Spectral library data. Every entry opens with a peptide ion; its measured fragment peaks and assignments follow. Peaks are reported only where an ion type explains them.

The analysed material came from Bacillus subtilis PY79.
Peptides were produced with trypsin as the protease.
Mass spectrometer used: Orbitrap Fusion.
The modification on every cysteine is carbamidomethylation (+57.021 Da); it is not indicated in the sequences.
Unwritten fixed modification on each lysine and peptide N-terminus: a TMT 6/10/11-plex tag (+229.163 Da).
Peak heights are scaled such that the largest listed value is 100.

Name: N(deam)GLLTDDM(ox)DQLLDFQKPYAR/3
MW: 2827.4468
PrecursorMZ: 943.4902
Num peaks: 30
175.1191 18 y1
230.1706 93 whole tag
332.1098 6 internal-TDD
345.1981 98 b1
402.2195 10 b2
487.3092 16 a3
489.2466 8 y4-NH3
506.2735 32 y4
515.3040 31 b3
600.3941 12 a4
628.3889 35 b4
633.3939 6 internal-FQK
729.4375 11 b5
748.4218 7 internal-DFQK
816.4675 5 a6
844.4653 24 b6
846.5092 6 y5-NH3
863.5324 8 y5
959.4909 41 b7
991.5912 6 y6
1042.5325 8 b8-CH4SO
1121.6320 8 y7-NH3
1138.6615 100 y7
1157.5583 17 b9-CH4SO
1236.6671 7 y8-NH3
1253.6854 26 y8
1366.7710 26 y9
1479.8563 13 y10
1590.8944 31 y11-NH3
1607.9160 31 y11
Estimated probability: 0.99

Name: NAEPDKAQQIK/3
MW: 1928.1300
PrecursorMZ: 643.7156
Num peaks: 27
230.1709 61 whole tag
316.2194 5 a1
344.2145 17 b1
376.2772 24 y1
387.2570 8 a2
415.2521 15 b2
489.3620 11 y2
516.3002 10 a3
544.2951 31 b3
600.3955 4 y3-NH3
617.4212 8 y3
685.4211 3 internal-KAQQ
728.4553 4 y4-NH3
745.4800 8 y4
756.3758 22 b5
769.4428 4 internal-PDKAQ
816.5169 9 y5
897.5020 4 internal-PDKAQQ
1156.6771 3 a7
1173.7723 28 y6
1184.6802 6 b7
1284.7374 5 a8
1312.7299 9 b8
1385.8489 30 y8
1412.7955 7 a9
1440.7871 14 b9
1929.1439 100 parent
Estimated probability: 0.99

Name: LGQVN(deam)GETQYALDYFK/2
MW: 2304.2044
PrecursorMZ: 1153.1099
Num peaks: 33
136.0754 9 immonium Y
230.1138 4 internal-TQ
230.1705 100 whole tag
315.2599 21 a1
343.2549 25 b1
376.2766 38 y1
400.2764 25 b2
463.2199 4 internal-YALD
500.3408 27 a3
523.3455 24 y2
528.3358 54 b3
599.4094 16 a4
627.4045 21 b4
686.4094 52 y3
742.4319 63 b5
799.4533 9 b6
801.4370 19 y4
900.5023 11 a7
914.5207 12 y5
928.4966 23 b7
985.5554 14 y6
1001.5505 3 a8
1011.5320 4 b8-H2O
1029.5449 8 b8
1129.6071 7 a9
1139.5928 4 b9-H2O
1148.6207 9 y7
1157.6018 16 b9
1292.6726 4 a10
1320.6697 6 b10
1391.7061 4 b11
1563.7898 4 y11
1619.8103 4 b13
Estimated probability: 0.99